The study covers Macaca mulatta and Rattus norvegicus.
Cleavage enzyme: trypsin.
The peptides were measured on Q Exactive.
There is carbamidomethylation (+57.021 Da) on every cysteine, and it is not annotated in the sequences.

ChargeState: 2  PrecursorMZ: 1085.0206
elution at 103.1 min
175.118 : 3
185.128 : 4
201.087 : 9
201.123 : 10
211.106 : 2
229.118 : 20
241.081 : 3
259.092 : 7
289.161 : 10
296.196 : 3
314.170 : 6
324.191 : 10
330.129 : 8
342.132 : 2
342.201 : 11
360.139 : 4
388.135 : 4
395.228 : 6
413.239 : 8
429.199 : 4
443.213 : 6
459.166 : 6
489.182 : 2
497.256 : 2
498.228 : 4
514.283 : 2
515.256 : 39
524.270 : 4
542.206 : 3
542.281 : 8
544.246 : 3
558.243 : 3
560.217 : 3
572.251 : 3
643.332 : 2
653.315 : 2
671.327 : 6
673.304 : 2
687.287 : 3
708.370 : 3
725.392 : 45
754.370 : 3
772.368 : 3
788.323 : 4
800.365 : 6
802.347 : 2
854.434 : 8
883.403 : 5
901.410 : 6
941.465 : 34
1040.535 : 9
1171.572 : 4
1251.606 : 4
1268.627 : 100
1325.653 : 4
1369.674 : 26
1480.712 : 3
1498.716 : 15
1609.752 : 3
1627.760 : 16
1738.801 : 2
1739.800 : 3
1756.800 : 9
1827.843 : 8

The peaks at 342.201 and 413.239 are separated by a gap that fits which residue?
For a gap of 71.038, the match is alanine (A), with residue mass 71.037.

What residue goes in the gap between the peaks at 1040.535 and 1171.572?
They sit 131.037 apart, and that matches methionine (M) (residue mass 131.040).

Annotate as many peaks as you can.
175.118 is y1; 185.128 is int(IA); 201.087 is int(AE); 201.123 is a2; 211.106 is b2-H2O; 229.118 is b2; 241.081 is int(EE-H2O); 259.092 is int(EE); 289.161 is y2; 314.170 is int(IAE); 324.191 is b3-H2O; 330.129 is int(AEE); 342.201 is b3; 360.139 is int(EET); 388.135 is int(EEE); 395.228 is b4-H2O; 413.239 is b4; 443.213 is int(IAEE); 489.182 is int(EEET); 498.228 is y4-NH3; 514.283 is a5; 515.256 is y4; 524.270 is b5-H2O; 542.281 is b5; 544.246 is int(PMVSE); 643.332 is a6; 653.315 is b6-H2O; 671.327 is b6; 708.370 is y6-NH3; 725.392 is y6; 772.368 is a7; 800.365 is b7; 854.434 is y7; 883.403 is b8-H2O; 901.410 is b8; 941.465 is y8; 1040.535 is y9; 1171.572 is y10; 1251.606 is y11-NH3; 1268.627 is y11; 1369.674 is y12; 1480.712 is y13-H2O; 1498.716 is y13; 1609.752 is y14-H2O; 1627.760 is y14; 1738.801 is y15-H2O; 1739.800 is y15-H2O isotope; 1756.800 is y15; 1827.843 is y16

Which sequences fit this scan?
EVIAEEETPMVSEPLPENR
Confidence: high

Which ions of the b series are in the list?
b2, b3, b4, b5, b6, b7 and b8.